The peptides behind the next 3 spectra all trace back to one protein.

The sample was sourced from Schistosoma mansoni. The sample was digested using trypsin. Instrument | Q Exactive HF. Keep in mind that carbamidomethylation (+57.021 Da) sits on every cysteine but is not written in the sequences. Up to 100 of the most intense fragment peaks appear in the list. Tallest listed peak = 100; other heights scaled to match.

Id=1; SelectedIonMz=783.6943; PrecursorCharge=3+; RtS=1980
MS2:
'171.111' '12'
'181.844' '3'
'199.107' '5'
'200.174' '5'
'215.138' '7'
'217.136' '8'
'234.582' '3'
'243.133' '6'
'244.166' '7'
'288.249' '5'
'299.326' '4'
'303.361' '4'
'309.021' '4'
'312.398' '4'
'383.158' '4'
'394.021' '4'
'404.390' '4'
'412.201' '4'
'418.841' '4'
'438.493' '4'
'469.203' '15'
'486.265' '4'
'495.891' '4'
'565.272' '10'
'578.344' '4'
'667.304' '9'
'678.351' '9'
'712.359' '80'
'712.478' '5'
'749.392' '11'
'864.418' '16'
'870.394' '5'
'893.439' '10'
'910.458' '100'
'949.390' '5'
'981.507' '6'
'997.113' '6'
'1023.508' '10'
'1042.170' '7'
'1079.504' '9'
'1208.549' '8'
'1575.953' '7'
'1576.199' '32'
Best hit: LEANHIADTNECAPTPENQPK
Match probability: 0.99
Peak labels: int PT-CO 171.111; int PT 199.107; a2 215.138; b2 243.133; y2 244.166; int PENQ 469.203; y4 486.265; b5 565.272; int PTPENQ 667.304; b6 678.351; y6 712.359; b7 749.392; b8 864.418; y8-NH3 893.439; y8 910.458; b10 1079.504; b11 1208.549

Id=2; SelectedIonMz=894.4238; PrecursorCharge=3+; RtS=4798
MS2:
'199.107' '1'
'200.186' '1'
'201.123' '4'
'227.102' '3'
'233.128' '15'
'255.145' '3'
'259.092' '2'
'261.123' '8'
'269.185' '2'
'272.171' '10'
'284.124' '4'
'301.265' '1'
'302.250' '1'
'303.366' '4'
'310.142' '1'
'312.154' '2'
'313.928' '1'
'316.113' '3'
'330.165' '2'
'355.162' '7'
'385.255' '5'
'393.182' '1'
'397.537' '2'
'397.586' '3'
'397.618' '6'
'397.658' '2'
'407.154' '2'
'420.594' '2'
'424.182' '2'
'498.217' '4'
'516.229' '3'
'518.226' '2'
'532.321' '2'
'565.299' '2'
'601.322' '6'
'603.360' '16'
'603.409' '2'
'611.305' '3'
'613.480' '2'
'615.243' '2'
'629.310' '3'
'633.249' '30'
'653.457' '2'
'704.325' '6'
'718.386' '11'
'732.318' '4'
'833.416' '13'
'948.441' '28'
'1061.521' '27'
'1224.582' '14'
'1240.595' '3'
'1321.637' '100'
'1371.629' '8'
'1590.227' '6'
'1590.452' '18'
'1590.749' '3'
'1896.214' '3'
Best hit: SLEEGIPEGAYDVPYIDDDAFLPR
Match probability: 0.99
Peak labels: int PE-CO 199.107; b2 201.123; int PE 227.102; int PY-CO 233.128; y2-NH3 255.145; int EE 259.092; int PY 261.123; y2 272.171; int PEG 284.124; b3-H2O 312.154; int EEG 316.113; b3 330.165; int PEGA 355.162; y3 385.255; int GAYD 407.154; b5-H2O 498.217; b5 516.229; int PEGAY 518.226; y4 532.321; a6 601.322; y5 603.360; b6-H2O 611.305; b6 629.310; int PEGAYD 633.249; y6 718.386; y7 833.416; y8 948.441; y9 1061.521; y10 1224.582; y11 1321.637

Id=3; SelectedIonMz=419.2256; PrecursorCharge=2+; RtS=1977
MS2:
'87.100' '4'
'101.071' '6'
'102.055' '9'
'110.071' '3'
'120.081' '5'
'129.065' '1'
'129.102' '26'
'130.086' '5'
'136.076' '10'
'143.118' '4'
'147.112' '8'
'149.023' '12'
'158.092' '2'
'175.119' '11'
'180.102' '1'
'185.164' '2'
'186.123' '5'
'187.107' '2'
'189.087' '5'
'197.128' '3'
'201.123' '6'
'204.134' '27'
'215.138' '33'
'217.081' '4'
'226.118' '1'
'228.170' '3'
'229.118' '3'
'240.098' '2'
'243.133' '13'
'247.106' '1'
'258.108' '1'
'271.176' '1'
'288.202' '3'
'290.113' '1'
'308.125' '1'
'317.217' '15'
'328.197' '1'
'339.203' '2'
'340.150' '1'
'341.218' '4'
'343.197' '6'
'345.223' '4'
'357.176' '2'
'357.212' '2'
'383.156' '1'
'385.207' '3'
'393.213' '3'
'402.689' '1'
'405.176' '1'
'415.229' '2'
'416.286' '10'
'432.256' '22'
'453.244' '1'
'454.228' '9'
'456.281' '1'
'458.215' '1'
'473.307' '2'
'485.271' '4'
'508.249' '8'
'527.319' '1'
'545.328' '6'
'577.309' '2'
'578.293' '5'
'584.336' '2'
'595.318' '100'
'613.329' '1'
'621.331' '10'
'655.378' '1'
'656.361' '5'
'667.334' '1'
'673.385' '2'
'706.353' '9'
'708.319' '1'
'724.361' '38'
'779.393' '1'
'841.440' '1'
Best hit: LEYSGIR
Match probability: 0.99
Peak labels: imm E 102.055; imm Y 136.076; y1-NH3 158.092; y1 175.119; a2 215.138; b2 243.133; y2-NH3 271.176; y2 288.202; int YSG-H2O 290.113; int YSG 308.125; y3-NH3 328.197; y3 345.223; y4-NH3 415.229; y4 432.256; y5-H2O 577.309; y5-NH3 578.293; y5 595.318; y6-H2O 706.353; y6 724.361
Another precursor seems to contribute: VKDLQQEVIGK/3 at m/z 419.58, with y1 147.112; y2 204.134; b2 228.170; y3 317.217; b3 343.197; y4 416.286; b4 456.281; y5 545.328; b5 584.336; y6 673.385; b7 841.440

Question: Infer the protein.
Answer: Putative rhoptry associated membrane antigen (A0A3Q0KHA7).

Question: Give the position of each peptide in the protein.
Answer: LEYSGIR (217-223), SLEEGIPEGAYDVPYIDDDAFLPR (773-796), LEANHIADTNECAPTPENQPK (831-851).

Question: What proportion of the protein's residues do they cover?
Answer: Residues covered: 52; residues in the protein: 901; coverage: 6%.